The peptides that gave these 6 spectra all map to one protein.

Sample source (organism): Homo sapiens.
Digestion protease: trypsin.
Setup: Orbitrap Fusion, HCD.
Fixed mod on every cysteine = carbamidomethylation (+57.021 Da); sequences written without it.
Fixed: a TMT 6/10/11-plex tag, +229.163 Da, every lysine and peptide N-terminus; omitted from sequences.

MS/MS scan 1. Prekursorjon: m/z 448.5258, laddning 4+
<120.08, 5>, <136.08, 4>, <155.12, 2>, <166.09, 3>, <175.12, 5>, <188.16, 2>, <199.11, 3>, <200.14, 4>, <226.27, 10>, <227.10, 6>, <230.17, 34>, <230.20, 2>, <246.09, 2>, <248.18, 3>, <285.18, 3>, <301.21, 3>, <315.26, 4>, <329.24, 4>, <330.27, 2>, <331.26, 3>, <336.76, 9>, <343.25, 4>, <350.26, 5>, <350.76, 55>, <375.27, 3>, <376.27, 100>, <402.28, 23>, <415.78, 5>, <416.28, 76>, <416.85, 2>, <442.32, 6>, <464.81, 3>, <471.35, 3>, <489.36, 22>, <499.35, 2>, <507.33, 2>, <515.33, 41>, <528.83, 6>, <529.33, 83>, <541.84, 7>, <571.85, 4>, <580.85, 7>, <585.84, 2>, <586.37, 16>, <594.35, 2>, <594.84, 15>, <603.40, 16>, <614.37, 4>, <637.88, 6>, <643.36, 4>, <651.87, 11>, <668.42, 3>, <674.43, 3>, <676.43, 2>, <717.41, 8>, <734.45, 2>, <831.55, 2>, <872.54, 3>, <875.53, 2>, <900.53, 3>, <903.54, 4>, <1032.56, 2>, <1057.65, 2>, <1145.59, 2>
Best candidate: LKMPEMNIK - confident, 99%
Peak labels:
199.11 internal-PE-CO
227.10 internal-PE
230.17 cleaved tag
246.09 internal-MN
315.26 a1
343.25 b1
350.76 b2^2
376.27 y1
416.28 b3^2
464.81 b4^2
471.35 y2-H2O
489.36 y2
529.33 b5^2
585.84 b6-H2O^2
586.37 y3-NH3
594.84 b6^2
603.40 y3
643.36 b7-NH3^2
651.87 b7^2
717.41 y4-NH3
734.45 y4
831.55 b3
1057.65 b5

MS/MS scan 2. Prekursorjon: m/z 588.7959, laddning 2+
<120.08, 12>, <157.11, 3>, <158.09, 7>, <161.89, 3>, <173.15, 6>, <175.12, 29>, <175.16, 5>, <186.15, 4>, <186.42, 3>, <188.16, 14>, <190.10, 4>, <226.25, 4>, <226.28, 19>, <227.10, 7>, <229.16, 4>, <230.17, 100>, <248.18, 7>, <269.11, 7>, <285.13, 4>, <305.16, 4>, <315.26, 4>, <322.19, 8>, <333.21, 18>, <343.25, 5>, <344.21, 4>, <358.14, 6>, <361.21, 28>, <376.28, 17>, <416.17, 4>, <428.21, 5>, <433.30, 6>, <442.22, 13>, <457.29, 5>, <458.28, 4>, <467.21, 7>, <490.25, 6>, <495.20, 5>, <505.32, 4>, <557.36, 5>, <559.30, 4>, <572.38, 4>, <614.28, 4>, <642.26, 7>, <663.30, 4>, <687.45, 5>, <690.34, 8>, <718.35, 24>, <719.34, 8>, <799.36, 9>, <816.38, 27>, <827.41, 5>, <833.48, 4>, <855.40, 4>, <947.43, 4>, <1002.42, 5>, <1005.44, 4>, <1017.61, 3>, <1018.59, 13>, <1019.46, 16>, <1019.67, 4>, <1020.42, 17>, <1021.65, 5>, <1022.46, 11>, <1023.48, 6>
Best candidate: MPEMHFR - probable, 90%
Peak labels:
120.08 imm(F)
157.11 y1-H2O
158.09 y1-NH3
175.12 y1
230.17 cleaved tag
305.16 y2-NH3
322.19 y2
333.21 a1
358.14 internal-PEM
361.21 b1
428.21 b5^2
442.22 y3-NH3
495.20 internal-PEMH
718.35 b4
719.34 y5
799.36 y6-NH3
816.38 y6
827.41 a5
855.40 b5

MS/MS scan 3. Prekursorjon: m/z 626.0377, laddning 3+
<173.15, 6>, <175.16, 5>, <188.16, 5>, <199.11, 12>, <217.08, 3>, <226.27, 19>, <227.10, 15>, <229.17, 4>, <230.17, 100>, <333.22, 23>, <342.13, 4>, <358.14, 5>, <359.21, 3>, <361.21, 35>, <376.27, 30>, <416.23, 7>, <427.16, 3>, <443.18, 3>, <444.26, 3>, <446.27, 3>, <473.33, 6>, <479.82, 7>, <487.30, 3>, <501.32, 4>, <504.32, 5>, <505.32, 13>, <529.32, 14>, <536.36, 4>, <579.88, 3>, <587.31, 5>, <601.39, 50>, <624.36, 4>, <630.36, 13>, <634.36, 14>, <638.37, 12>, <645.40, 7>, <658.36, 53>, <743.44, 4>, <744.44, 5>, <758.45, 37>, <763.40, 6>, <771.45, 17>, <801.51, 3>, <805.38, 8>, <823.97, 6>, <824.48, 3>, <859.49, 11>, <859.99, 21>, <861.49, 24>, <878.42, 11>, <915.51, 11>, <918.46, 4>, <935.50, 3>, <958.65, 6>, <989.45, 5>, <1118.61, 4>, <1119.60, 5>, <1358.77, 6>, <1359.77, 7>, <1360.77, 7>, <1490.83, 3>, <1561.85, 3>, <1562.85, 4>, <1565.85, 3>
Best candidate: MPEMSIKPQK - confident, 99%
Peak labels:
230.17 cleaved tag
333.22 a1
358.14 internal-PEM
361.21 b1
376.27 y1
479.82 y4^2
487.30 y2-NH3
536.36 y5^2
579.88 y6^2
587.31 b3
601.39 y3
638.37 b7^2
645.40 y7^2
758.45 y9^2
805.38 b5
915.51 internal-PEMSIK
918.46 b6
958.65 y4

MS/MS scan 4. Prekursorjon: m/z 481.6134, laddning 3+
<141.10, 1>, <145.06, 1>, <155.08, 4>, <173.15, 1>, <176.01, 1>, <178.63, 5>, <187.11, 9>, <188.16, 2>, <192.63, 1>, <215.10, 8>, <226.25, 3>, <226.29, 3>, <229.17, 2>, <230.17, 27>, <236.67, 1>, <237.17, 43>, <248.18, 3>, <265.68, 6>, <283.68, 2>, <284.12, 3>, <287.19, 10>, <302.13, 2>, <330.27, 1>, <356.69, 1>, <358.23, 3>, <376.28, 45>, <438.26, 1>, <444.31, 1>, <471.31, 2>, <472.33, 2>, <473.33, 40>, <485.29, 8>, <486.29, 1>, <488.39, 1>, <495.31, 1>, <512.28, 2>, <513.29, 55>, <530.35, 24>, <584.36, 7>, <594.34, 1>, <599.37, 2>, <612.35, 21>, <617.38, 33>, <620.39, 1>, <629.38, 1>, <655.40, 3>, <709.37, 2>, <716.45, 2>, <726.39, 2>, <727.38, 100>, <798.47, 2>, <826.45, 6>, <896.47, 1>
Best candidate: GPEVDVSGPK - confident, 99%
Peak labels:
145.06 internal-SG
155.08 internal-GP
187.11 internal-VS
215.10 internal-VD
230.17 cleaved tag
237.17 y2^2
265.68 y3^2
284.12 internal-DVS-H2O
287.19 b1
302.13 internal-DVS
376.28 y1
473.33 y2
485.29 a3
513.29 b3
530.35 y3
584.36 a4
594.34 b4-H2O
599.37 y4-H2O
612.35 b4
617.38 y4
709.37 b5-H2O
716.45 y5
727.38 b5
826.45 b6

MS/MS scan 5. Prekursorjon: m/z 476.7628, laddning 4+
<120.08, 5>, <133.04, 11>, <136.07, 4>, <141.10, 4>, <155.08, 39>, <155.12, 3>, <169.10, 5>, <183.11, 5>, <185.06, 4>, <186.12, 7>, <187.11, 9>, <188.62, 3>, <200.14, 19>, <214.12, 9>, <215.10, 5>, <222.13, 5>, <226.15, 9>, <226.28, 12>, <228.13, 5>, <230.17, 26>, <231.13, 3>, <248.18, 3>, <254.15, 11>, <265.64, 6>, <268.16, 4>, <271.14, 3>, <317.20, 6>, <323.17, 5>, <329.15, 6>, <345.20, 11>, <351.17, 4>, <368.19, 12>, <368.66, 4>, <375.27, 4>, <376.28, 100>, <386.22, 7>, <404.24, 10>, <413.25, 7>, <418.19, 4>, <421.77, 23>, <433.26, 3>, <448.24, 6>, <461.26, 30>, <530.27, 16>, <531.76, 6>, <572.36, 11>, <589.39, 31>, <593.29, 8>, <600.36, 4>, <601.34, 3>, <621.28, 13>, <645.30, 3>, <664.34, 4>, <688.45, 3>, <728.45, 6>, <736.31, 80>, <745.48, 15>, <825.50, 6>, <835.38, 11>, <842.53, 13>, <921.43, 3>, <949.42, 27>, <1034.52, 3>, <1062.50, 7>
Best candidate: SSGCDVNLPGVNVK - confident, 99%
Peak labels:
133.04 imm(C(cam))
155.08 internal-PG
186.12 internal-VN-CO
187.11 internal-DV-CO
200.14 internal-NL-CO
214.12 internal-VN
215.10 internal-DV
228.13 internal-NL
230.17 cleaved tag
254.15 internal-PGV
268.16 internal-LPG
271.14 internal-GVN
317.20 b1
329.15 internal-DVN
368.19 internal-PGVN
376.28 y1
386.22 b2-H2O
404.24 b2
413.25 y6-NH3^2
421.77 y6^2
433.26 a3
461.26 b3
572.36 y3-NH3
589.39 y3
593.29 a4
621.28 b4
688.45 y4
728.45 y5-NH3
736.31 b5
745.48 y5
825.50 y6-NH3
835.38 b6
842.53 y6
921.43 a7
949.42 b7
1062.50 b8

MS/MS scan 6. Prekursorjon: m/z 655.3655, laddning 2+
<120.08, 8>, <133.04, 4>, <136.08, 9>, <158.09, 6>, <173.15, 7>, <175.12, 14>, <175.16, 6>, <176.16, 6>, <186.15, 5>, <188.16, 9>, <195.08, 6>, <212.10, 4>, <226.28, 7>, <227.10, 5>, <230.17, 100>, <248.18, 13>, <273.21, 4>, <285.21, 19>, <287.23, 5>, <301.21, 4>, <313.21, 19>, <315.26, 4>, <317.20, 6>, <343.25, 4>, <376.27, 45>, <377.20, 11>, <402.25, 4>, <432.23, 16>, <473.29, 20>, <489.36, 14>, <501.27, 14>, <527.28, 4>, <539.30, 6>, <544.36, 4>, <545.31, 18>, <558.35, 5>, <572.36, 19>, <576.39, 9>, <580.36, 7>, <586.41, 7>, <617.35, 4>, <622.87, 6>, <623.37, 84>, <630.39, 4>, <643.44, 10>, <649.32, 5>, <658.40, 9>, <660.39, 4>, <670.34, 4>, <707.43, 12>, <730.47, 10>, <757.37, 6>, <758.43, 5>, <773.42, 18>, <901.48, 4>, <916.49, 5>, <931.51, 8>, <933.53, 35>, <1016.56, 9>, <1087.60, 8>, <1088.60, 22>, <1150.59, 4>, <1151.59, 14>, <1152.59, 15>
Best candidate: M[Oxidation]PEMSIK - confident, 98%
Peak labels:
230.17 cleaved tag
376.27 y1
377.20 b1
489.36 y2
539.30 b3-CH4SO
576.39 y3
623.37 prec-CH4SO^2
670.34 b4-CH4SO
707.43 y4
933.53 y6

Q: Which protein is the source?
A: Neuroblast differentiation-associated protein AHNAK (AHNAK, Q09666).